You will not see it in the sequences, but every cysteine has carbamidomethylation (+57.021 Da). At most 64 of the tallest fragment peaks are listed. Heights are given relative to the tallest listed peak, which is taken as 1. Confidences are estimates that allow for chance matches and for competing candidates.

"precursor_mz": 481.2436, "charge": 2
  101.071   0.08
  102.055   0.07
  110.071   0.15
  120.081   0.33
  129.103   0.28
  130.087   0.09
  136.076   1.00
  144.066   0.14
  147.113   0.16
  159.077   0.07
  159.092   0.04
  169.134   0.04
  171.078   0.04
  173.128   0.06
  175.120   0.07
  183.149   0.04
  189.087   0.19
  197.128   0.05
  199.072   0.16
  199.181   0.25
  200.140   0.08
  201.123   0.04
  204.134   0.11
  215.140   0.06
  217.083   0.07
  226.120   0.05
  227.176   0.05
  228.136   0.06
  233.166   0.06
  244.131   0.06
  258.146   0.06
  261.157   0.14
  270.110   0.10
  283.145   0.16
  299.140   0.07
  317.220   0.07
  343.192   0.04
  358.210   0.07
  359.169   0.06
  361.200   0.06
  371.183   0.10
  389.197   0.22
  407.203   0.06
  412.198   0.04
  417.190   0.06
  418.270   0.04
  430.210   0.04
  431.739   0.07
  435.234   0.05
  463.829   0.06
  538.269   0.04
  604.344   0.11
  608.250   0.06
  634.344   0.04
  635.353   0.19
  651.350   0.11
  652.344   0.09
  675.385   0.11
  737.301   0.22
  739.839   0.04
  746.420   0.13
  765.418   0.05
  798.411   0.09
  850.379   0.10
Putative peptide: YFLNYNK
Probability: 0.95
Also possible: -
Molecular formula: C47H64N10O12
Precursor error: +2.2 ppm
Intensity explained: 36%
Order taken from the database: L3-N4
What each peak is: 136.076 imm(Y); 120.081 imm(F); 129.103 y1-H2O; 283.145 a2; 147.113 y1; 261.157 y2; 651.350 y5; 130.087 y1-NH3; 798.411 y6; 244.131 y2-NH3; 538.269 b4

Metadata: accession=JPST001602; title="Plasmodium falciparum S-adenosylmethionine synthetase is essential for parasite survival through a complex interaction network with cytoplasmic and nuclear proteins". Biotin labelling (50 µM); streptavidin bead enrichment; SP3 tryptic digestion; nanoLC on HSS-T3 C18 with a 40-min gradient; Orbitrap Exploris 480 positive-mode DDA Top10; label-free quantification in MaxQuant; three technical replicates. Protease for the digest: trypsin. Fragmented using HCD.